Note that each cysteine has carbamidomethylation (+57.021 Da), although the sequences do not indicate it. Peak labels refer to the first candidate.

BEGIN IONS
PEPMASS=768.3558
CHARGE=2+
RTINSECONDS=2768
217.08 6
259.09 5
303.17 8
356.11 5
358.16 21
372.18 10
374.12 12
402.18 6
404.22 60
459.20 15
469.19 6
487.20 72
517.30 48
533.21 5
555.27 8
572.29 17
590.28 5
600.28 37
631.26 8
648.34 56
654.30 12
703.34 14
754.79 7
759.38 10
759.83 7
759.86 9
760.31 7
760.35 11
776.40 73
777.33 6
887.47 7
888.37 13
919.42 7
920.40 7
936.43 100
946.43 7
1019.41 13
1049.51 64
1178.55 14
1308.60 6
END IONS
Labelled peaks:
303.17 y2
404.22 y3
517.30 y4
648.34 y5
776.40 y6
936.43 y7
1049.51 y8
1178.55 y9
654.30 y10^2+
358.16 b3
487.20 b4
600.28 b5
760.31 b6
888.37 b7
1019.41 b8
759.38 y6-NH3
469.19 b4-H2O
459.20 a4
572.29 a5
259.09 int EE
356.11 int DEE-H2O
372.18 int EEL
374.12 int DEE
402.18 int LCQ
533.21 int LCQM
Candidates:
1) LDEELCQMLTQR (almost certain)
Mods: only the fixed ones; Elemental formula: C62H106N18O23S2; Theoretical neutral mass: 1534.7120 Da; Precursor error: -9.7 ppm; Backbone bonds with an ion: 9 of 11; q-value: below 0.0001; Precursor neutral mass: 1534.697 Da

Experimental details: The sample: organism: Macaca fascicularis; material: sperm. The sample was digested using trypsin. Note that the instrument was timsTOF Pro.